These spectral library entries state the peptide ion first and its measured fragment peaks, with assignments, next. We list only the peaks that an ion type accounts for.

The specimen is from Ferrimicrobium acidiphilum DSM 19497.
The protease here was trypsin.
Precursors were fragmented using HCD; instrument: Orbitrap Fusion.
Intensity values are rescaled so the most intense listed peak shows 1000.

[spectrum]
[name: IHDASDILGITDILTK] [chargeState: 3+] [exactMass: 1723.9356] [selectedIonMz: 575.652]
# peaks
143.118   79 <int LG-28>
171.113   35 <int LG>
248.161   41 <y2>
251.149   67 <b2>
361.245   99 <y3>
474.330   64 <y4>
589.355   115 <y5>
639.273   597 <b6>
690.404   577 <y6>
724.360   117 <a7>
752.358   859 <b7>
803.488   177 <y7>
860.510   1000 <y8>
865.436   89 <b8>
922.462   262 <b9>
973.589   99 <y9>
Certainty: near certain

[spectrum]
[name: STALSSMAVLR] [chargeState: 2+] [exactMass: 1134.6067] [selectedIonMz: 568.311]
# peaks
157.133   53 <int AL-28>
171.076   183 <b2-18>
175.119   98 <y1>
185.129   44 <int AL>
189.087   102 <b2>
242.114   371 <b3-18>
260.125   184 <b3>
373.211   64 <b4>
458.309   104 <y4>
460.247   43 <b5>
589.351   122 <y5>
676.383   340 <y6>
763.416   1000 <y7>
858.494   76 <y8-18>
876.500   429 <y8>
947.539   416 <y9>
Certainty: near certain

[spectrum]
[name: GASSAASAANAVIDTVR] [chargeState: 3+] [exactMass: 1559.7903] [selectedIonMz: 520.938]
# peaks
131.081   12 <int AS-28>
143.081   14 <int AA>
158.092   14 <y1-17>
159.076   29 <int AS>
173.127   13 <int TV-28>
175.118   34 <y1>
186.087   34 <int AN>
198.087   14 <b3-18>
201.123   18 <int TV>
212.103   26 <int SAA-18>
216.097   30 <b3>
228.098   15 <int ASS-18>
230.113   57 <int SAA>
246.107   14 <int ASS>
257.124   25 <int AAN>
285.119   36 <b4-18>
285.155   17 <int NAV>
301.150   16 <int AASA>
302.177   37 <y5^2>
317.145   15 <int ASSA>
328.161   20 <int AANA>
344.156   21 <int SAAN>
351.711   15 <y6^2>
356.156   42 <b5-18>
374.168   29 <b5>
375.235   141 <y3>
427.194   27 <b6-18>
445.205   26 <b6>
472.252   17 <y4-18>
490.262   386 <y4>
514.228   26 <b7-18>
532.237   12 <b7>
585.266   43 <b8-18>
603.347   1000 <y5>
656.302   47 <b9-18>
674.309   31 <b9>
702.415   363 <y6>
770.343   59 <b10-18>
773.452   146 <y7>
788.354   74 <b10>
841.383   81 <b11-18>
859.391   155 <b11>
870.471   12 <y8-17>
887.494   158 <y8>
940.456   12 <b12-18>
958.523   89 <y9>
1029.571   35 <y10>
1116.598   45 <y11>
Certainty: near certain

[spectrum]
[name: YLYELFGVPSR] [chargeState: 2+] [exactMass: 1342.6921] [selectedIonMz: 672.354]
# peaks
120.080   218 <F immonium>
136.076   486 <Y immonium>
249.160   824 <a2>
277.155   593 <b2>
293.115   323 <int YE>
359.204   583 <y3>
406.197   374 <int LYE>
515.297   814 <y5>
662.365   1000 <y6>
775.443   609 <y7>
904.492   427 <y8>
905.489   443 <y8 13C>
1067.548   935 <y9>
Certainty: near certain

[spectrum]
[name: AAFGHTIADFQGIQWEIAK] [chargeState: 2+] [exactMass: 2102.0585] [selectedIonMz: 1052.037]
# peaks
159.092   191 <W immonium>
218.150   329 <y2>
316.131   151 <int WE>
331.236   170 <y3>
444.189   159 <int QWE>
456.237   435 <a5>
460.277   280 <y4>
484.232   474 <b5>
567.269   246 <b6-18>
585.280   593 <b6>
608.796   151 <b12^2>
646.360   378 <y5>
680.357   350 <b7-18>
698.364   402 <b7>
757.391   152 <y6-17>
769.400   484 <b8>
774.417   449 <y6>
822.404   221 <b15^2>
870.453   208 <y15-17^2>
884.431   351 <b9>
886.936   192 <b16^2>
944.522   408 <y8>
972.490   215 <y17-17^2>
1031.498   216 <b10>
1043.032   710 <precursor-18^2>
1159.559   343 <b11>
1216.577   522 <b12>
1219.648   437 <y10>
1329.663   509 <b13>
1330.668   548 <b13 13C>
1334.672   530 <y11>
1405.723   1000 <y12>
1457.729   486 <b14>
1518.800   608 <y13>
1619.849   648 <y14>
1620.845   725 <y14 13C>
Certainty: near certain